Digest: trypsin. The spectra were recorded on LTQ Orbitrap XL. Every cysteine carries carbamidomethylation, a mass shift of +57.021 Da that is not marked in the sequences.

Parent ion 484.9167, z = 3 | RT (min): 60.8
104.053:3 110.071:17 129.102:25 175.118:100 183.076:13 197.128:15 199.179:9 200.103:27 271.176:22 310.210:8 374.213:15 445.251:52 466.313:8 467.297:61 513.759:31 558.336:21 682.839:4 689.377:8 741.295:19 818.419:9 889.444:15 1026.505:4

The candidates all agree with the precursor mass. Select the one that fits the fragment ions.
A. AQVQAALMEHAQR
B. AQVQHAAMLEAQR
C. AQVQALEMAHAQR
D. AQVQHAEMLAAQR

Option D. How many b and y ions does each candidate match? 5 for A, 7 for B, 5 for C and 10 for D.

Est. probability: 0.99
Assignments: y1 (175.118), y4 (445.251), y9++ (513.759), b2 (200.103), a3 (271.176), y5 (558.336), imm H (110.071), y3 (374.213), y8 (889.444), b2-NH3 (183.076), y7 (818.419), y6 (689.377), y9 (1026.505), y12-NH3++ (682.839), imm M (104.053)